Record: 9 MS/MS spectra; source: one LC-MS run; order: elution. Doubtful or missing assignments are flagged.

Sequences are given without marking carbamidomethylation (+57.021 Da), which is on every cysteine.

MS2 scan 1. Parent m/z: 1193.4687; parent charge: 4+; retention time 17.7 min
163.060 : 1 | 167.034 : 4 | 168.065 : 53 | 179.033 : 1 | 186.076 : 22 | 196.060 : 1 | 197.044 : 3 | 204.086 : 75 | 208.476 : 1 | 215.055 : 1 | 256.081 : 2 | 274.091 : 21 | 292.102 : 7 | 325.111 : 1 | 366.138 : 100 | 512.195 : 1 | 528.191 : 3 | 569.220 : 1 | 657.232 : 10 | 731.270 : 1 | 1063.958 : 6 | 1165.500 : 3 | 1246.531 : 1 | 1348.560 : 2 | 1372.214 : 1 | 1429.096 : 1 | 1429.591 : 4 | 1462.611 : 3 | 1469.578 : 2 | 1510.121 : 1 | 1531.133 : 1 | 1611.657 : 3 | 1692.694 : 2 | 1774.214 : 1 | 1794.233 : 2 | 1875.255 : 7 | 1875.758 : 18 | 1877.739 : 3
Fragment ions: no ion series assigned
Best hit: no confident match

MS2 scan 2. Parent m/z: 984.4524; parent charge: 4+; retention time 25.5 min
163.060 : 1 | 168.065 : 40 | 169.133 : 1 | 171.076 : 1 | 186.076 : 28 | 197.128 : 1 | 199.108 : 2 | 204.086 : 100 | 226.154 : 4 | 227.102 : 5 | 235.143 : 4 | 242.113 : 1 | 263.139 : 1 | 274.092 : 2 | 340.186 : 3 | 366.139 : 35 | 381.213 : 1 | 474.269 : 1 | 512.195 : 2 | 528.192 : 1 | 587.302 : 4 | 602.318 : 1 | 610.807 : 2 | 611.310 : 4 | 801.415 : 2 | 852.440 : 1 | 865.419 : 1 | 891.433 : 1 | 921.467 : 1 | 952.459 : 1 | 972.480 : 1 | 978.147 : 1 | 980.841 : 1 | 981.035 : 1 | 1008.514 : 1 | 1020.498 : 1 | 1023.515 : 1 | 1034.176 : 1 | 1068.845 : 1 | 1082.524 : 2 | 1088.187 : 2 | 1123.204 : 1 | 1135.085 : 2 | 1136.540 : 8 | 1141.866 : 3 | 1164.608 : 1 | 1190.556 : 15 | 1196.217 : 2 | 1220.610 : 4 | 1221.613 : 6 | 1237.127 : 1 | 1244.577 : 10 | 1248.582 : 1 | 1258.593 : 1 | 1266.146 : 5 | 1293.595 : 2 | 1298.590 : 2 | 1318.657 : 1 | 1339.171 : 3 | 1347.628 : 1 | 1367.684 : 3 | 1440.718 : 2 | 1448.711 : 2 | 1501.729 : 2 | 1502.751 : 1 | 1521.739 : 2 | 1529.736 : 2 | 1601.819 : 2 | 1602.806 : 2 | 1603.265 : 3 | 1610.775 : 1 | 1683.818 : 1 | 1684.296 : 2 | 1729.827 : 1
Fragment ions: y5 587.302, y14 1501.729, b2 263.139, b5 602.318, a2 235.143, ox HexNAc-2H2O 168.065, ox HexNAc-H2O 186.076, ox HexNAc 204.086, ox HexHexNAc 366.139, ox HexHexNAcFuc 512.195, ox Hex2HexNAc 528.192, Y0++ 1164.608, Y1++ 1266.146, Y1+Fuc++ 1339.171, Y2++ 1367.684, Y2+Fuc++ 1440.718, Y3++ 1448.711, Y4++ 1529.736, Y5++ 1610.775, PV-CO internal 169.133, PV internal 197.128, PE-CO internal 199.108, PK internal 226.154, PE internal 227.102, PEL internal 340.186
Best hit: VYPELPKPSISSN[Glycan:HexNAc4Hex4Fuc1]NSKPVEDK (90%)
PTMs: an N-glycan of composition HexNAc4Hex4Fuc1 on N13
Precursor mass error: -1.8 ppm
Share of listed intensity explained: 69%
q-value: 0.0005

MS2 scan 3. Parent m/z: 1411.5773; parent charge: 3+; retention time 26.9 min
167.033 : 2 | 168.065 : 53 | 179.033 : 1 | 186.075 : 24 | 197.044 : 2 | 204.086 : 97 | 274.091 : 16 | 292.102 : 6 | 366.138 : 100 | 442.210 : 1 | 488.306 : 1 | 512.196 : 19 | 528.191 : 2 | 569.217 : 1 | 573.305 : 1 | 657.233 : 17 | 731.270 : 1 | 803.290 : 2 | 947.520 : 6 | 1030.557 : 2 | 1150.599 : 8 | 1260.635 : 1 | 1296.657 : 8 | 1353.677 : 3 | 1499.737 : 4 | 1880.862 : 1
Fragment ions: y4 488.306, b5 573.305, b4-H2O 442.210, ox HexNAc-2H2O 168.065, ox HexNAc-H2O 186.075, ox HexNAc 204.086, ox NeuAc-H2O 274.091, ox NeuAc 292.102, ox HexHexNAc 366.138, ox HexHexNAcFuc 512.196, ox Hex2HexNAc 528.191, ox HexHexNAcNeuAc 657.233, Y0 947.520, Y1 1150.599, Y1+Fuc 1296.657, Y2 1353.677, Y2+Fuc 1499.737
Best hit: N[Glycan:HexNAc7Hex7Fuc1NeuAc2]MTLLVEK selected as M+1 (90%)
PTMs: an N-glycan of composition HexNAc7Hex7Fuc1NeuAc2 on N1
Share of listed intensity explained: 96%
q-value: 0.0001

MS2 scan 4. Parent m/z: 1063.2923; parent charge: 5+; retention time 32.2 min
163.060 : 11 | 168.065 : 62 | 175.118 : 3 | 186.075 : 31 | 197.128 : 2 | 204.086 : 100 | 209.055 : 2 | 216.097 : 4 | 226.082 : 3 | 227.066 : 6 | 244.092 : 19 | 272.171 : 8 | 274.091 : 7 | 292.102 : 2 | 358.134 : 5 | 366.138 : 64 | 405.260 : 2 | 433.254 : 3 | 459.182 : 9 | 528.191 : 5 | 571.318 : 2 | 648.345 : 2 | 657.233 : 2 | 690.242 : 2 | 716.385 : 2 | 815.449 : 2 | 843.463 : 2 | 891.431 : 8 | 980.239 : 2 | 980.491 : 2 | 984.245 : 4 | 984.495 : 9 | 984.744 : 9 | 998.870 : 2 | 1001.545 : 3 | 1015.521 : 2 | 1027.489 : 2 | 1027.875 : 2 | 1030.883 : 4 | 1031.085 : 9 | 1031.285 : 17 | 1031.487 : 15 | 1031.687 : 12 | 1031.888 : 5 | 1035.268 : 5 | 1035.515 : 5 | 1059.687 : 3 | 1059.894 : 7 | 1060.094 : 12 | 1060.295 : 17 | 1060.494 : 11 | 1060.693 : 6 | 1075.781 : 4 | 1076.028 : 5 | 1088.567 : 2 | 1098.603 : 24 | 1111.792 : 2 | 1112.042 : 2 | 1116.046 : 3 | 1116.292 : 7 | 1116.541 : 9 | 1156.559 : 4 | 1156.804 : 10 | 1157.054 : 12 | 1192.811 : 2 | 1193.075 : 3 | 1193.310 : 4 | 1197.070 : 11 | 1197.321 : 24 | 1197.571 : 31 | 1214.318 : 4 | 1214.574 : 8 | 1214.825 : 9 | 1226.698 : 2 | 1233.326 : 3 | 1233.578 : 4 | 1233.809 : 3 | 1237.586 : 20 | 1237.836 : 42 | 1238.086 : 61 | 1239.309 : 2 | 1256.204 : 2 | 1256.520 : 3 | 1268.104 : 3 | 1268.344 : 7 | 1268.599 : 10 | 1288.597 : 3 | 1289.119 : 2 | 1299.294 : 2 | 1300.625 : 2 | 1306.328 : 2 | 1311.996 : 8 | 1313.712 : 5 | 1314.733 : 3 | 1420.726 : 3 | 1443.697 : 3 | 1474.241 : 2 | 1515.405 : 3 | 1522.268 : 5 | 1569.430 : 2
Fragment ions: y1 175.118, y5 716.385, y6 815.449, y8 1001.545, y9 1098.603, y10 1226.698, y27++ 1420.726, b2 244.092, b3 358.134, b4 459.182, b8 891.431, b2-H2O 226.082, b2-NH3 227.066, a2 216.097, ox HexNAc-2H2O 168.065, ox HexNAc-H2O 186.075, ox HexNAc 204.086, ox HexHexNAc 366.138, ox Hex2HexNAc 528.191, Y1++++ 984.245, Y4++++ 1116.046, Y5++++ 1156.559, Y1+++ 1311.996, PV internal 197.128, PVVH internal 433.254, Y1++++ iso1 984.495, Y1++++ iso2 984.744, Y4++++ iso1 1116.292, Y4++++ iso2 1116.541, Y5++++ iso1 1156.804, Y5++++ iso2 1157.054
Best hit: DQNTPVVHPPPTPGSCGHGGVVNISKPSVVQLNWR, glycosylated (about 1582 Da of glycan, composition uncertain) (90%)

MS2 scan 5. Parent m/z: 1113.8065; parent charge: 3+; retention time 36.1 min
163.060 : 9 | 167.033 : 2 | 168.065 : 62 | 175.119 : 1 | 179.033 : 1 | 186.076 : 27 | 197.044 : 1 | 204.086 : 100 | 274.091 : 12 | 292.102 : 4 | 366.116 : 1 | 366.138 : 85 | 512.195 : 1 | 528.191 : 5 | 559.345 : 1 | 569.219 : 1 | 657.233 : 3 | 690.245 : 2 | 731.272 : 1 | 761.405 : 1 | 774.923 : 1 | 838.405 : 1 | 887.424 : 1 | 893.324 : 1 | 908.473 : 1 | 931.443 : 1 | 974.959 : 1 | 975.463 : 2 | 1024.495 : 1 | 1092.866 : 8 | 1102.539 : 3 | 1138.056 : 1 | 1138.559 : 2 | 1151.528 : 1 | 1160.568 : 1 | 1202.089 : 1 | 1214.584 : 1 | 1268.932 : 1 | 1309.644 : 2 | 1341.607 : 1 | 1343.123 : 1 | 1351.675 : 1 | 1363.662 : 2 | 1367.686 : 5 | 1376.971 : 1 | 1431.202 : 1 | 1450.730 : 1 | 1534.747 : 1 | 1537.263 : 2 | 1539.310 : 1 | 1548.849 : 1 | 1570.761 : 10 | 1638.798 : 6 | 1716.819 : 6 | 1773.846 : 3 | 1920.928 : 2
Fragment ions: y5 559.345, y7 761.405, y8 908.473, ox HexNAc-2H2O 168.065, ox HexNAc-H2O 186.076, ox HexNAc 204.086, ox HexHexNAc 366.138, ox HexHexNAcFuc 512.195, ox Hex2HexNAc 528.191, Y2++ 887.424, Y0 1367.686, Y1 1570.761, Y1+Fuc 1716.819, Y2 1773.846
Best hit: NMTLFSDLVAEK plus an N-glycan near 1972 Da; its composition is open (90%)

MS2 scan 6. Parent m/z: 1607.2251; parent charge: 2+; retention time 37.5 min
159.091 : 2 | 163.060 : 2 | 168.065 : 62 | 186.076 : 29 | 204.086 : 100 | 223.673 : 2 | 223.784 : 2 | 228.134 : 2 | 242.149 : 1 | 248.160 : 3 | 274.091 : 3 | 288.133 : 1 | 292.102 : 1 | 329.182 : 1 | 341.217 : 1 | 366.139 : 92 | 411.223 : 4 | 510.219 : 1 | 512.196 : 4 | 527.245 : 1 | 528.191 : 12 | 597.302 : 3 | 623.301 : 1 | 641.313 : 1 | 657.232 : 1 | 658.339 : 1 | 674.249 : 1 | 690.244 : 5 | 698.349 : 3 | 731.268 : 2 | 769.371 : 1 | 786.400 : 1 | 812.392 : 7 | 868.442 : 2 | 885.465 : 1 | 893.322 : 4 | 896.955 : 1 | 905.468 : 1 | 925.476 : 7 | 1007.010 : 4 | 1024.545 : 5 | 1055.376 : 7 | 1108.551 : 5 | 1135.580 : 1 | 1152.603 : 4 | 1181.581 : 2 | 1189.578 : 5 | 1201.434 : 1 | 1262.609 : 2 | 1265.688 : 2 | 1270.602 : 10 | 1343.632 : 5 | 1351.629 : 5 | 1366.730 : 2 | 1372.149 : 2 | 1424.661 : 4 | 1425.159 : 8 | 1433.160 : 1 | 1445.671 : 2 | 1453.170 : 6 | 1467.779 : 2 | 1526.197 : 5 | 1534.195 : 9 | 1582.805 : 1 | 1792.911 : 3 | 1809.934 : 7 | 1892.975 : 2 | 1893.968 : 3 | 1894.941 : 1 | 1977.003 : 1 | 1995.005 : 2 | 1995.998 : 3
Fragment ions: y2 248.160, y3 411.223, y4 597.302, y5 698.349, y6 812.392, y7 925.476, y8 1024.545, y9 1152.603, y10 1265.688, y11 1366.730, y12 1467.779, y13 1582.805, b2 228.134, b6 658.339, b7 786.400, b8 885.465, y9-NH3 1135.580, b5-H2O 527.245, b6-NH3 641.313, b7-NH3 769.371, b8-NH3 868.442, ox HexNAc-2H2O 168.065, ox HexNAc-H2O 186.076, ox HexNAc 204.086, ox HexHexNAc 366.139, ox HexHexNAcFuc 512.196, ox Hex2HexNAc 528.191, Y0++ 905.468, Y1++ 1007.010, Y2++ 1108.551, Y2+Fuc++ 1181.581, Y3++ 1189.578, Y4++ 1270.602, Y5++ 1351.629, Y0 1809.934, LQ internal 242.149, TW internal 288.133, LNT internal 329.182, LQV internal 341.217, imm. W 159.091
Best hit: LNDTTLQVLNTWYTK carrying about 1404 Da of N-glycan of unsettled composition (90%)

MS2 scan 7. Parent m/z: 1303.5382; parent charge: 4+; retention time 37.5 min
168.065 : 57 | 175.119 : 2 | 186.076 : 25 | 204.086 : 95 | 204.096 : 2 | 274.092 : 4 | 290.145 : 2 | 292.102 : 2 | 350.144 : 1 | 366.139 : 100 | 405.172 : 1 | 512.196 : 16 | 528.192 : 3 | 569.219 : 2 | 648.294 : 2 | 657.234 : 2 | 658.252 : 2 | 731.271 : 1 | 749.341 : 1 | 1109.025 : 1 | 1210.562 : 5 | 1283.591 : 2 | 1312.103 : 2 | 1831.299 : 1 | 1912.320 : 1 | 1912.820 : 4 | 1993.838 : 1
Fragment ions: y1 175.119, y2 290.145, y3 405.172, y6 648.294, y7 749.341, ox HexNAc-2H2O 168.065, ox HexNAc-H2O 186.076, ox HexNAc 204.086, ox NeuAc-H2O 274.092, ox NeuAc 292.102, ox HexHexNAc 366.139, ox HexHexNAcFuc 512.196, ox Hex2HexNAc 528.192, ox HexHexNAcNeuAc 657.234, Y0++ 1109.025, Y1++ 1210.562, Y1+Fuc++ 1283.591, Y2++ 1312.103
Best hit: SLGSGGSVSQLFSN[Glycan:HexNAc7Hex7Fuc1NeuAc1]FTGSVDDR selected as M+1 (90%)
PTMs: an N-glycan of composition HexNAc7Hex7Fuc1NeuAc1 on N14
Share of listed intensity explained: 95%
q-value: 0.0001

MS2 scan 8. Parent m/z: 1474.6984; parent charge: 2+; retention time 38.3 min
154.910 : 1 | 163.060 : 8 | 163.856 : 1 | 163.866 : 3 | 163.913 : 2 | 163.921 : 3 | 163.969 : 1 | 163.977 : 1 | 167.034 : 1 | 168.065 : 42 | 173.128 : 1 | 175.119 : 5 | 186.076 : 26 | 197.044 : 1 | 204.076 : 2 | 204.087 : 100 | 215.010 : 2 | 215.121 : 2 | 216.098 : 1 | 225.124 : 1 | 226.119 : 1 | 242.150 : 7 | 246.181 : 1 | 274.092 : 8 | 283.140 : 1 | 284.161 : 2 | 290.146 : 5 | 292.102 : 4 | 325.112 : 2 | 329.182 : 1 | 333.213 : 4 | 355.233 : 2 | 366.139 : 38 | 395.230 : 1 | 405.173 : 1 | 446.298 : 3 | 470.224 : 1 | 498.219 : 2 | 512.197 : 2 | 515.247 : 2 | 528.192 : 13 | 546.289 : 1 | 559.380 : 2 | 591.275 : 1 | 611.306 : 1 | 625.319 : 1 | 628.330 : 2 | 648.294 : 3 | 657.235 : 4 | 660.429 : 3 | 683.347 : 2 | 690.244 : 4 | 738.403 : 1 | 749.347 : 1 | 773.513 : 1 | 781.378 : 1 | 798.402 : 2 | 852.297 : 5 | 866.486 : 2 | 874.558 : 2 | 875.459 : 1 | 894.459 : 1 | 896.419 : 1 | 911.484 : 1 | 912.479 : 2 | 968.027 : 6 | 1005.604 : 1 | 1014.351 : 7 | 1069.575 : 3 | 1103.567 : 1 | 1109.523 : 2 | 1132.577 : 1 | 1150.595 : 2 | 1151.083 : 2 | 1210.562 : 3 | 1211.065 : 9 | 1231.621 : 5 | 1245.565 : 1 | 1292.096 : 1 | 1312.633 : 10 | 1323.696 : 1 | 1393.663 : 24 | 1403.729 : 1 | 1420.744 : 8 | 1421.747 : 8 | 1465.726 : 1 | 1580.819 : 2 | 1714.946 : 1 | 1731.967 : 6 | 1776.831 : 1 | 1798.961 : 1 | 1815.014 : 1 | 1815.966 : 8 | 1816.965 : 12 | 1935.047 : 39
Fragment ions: y2 246.181, y3 333.213, y4 446.298, y5 559.380, y6 660.429, y7 773.513, y8 874.558, y9 1005.604, b2 242.150, b3 355.233, b2-NH3 225.124, ox HexNAc-2H2O 168.065, ox HexNAc-H2O 186.076, ox HexNAc 204.087, ox HexHexNAc 366.139, ox Hex2HexNAc 528.192, Y0++ 866.486, Y1++ 968.027, Y2++ 1069.575, Y3++ 1150.595, Y4++ 1231.621, Y0 1731.967, Y1 1935.047, QLS internal 329.182
Best hit: LQLSNGNMTLTLLSVK plus an N-glycan near 1216 Da; its composition is open (90%)

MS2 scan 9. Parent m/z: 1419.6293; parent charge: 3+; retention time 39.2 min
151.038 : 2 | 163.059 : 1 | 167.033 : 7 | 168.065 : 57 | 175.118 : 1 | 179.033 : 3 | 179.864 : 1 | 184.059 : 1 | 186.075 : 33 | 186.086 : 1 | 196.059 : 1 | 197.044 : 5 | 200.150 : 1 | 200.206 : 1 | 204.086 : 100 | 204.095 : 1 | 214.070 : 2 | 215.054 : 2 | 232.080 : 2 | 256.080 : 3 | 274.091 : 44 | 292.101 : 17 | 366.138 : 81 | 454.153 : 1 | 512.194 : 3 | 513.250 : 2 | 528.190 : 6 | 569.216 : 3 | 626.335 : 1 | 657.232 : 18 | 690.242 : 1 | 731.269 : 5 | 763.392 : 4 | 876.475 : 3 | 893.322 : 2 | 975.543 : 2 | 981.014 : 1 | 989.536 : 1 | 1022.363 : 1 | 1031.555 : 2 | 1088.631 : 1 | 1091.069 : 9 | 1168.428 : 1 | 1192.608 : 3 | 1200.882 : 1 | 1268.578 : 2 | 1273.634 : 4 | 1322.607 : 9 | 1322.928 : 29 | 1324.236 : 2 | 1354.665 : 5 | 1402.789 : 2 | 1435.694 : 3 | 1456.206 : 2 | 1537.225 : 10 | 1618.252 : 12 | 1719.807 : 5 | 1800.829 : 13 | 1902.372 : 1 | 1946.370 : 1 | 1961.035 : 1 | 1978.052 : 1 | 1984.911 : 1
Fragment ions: y1 175.118, y4 513.250, y5 626.335, y6 763.392, y7 876.475, y8 975.543, y9 1088.631, y12 1402.789, ox HexNAc-2H2O 168.065, ox HexNAc-H2O 186.075, ox HexNAc 204.086, ox NeuAc-H2O 274.091, ox NeuAc 292.101, ox HexHexNAc 366.138, ox Hex2HexNAc 528.190, ox HexHexNAcNeuAc 657.232, Y0++ 989.536, Y1++ 1091.069, Y2++ 1192.608, Y3++ 1273.634, Y4++ 1354.665, Y5++ 1435.694, Y0 1978.052
Best hit: NSFNISNLLVLHLSHNR, glycosylated (about 2279 Da of glycan, composition uncertain) (90%)

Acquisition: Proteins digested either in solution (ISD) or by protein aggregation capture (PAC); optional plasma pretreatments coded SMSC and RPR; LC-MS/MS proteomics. For digestion, trypsin was used. Fragmentation by HCD.